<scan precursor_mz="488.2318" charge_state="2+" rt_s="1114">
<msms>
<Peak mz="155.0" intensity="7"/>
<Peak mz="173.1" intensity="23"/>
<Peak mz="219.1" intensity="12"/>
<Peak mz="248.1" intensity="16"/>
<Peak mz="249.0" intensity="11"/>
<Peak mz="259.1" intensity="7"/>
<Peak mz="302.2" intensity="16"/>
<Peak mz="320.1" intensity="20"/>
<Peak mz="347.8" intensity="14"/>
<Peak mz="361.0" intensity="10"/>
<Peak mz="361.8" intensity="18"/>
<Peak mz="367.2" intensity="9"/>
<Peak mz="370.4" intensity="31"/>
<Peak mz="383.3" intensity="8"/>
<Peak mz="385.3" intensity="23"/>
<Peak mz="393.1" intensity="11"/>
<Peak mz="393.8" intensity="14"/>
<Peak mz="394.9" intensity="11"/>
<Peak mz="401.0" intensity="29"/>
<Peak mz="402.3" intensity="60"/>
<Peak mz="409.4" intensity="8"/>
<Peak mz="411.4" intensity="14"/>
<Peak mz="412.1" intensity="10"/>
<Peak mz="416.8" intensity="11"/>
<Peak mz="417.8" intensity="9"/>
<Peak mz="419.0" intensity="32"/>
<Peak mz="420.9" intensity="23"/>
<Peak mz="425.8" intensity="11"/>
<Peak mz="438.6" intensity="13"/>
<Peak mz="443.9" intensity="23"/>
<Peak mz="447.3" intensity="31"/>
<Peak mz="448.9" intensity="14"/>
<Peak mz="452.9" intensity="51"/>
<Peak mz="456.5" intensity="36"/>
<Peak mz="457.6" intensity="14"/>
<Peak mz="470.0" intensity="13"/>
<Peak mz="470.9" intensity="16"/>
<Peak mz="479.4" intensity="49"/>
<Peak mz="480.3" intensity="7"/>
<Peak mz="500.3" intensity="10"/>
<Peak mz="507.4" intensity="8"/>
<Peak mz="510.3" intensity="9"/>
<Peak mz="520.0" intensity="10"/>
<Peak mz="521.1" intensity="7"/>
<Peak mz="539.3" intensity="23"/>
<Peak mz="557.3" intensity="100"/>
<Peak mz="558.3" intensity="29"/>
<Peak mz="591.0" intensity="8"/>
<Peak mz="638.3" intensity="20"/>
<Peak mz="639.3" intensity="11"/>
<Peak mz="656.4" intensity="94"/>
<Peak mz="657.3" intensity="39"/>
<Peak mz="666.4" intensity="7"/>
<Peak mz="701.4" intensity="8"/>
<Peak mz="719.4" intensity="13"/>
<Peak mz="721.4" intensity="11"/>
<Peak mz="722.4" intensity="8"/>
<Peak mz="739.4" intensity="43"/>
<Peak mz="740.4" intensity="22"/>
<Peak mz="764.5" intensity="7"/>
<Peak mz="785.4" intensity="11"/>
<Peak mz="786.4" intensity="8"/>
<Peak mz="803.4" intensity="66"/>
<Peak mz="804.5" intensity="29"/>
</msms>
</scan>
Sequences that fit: {"ATM(ox)VGDHTK": "99%"}
Modifications: oxidation on M3 | Mass error: -0.1 ppm | Cleavages seen: 7 of 8 | Precursor neutral mass: 974.449 Da | Residues the ladder does not order: T8-K9
Peak labels: 248.1 [y(2)] | 385.3 [y(3)] | 500.3 [y(4)] | 557.3 [y(5)] | 656.4 [y(6)] | 803.4 [y(7)] | 402.3 [y(7)^2+] | 452.9 [y(8)^2+] | 173.1 [b(2)] | 320.1 [b(3)] | 367.2 [y(3)-H2O] | 539.3 [y(5)-H2O] | 638.3 [y(6)-H2O] | 785.4 [y(7)-H2O] | 155.0 [b(2)-H2O] | 302.2 [b(3)-H2O] | 479.4 [prec-H2O^2+] | 558.3 [y(5) isotope] | 657.3 [y(6) isotope] | 804.5 [y(7) isotope]

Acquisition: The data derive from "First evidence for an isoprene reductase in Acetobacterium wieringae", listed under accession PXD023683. The sample: organism: enrichment culture (Acetobacterium wieringae and Comamonas sp.); material: cells; medium: H2/bicarbonate minimal medium; treatment: isoprene; time: 10 days. Proteolysis was carried out with trypsin. Instrument: Orbitrap Fusion Lumos; fragmentation: HCD. Expect fragment mass errors of up to 0.5 m/z.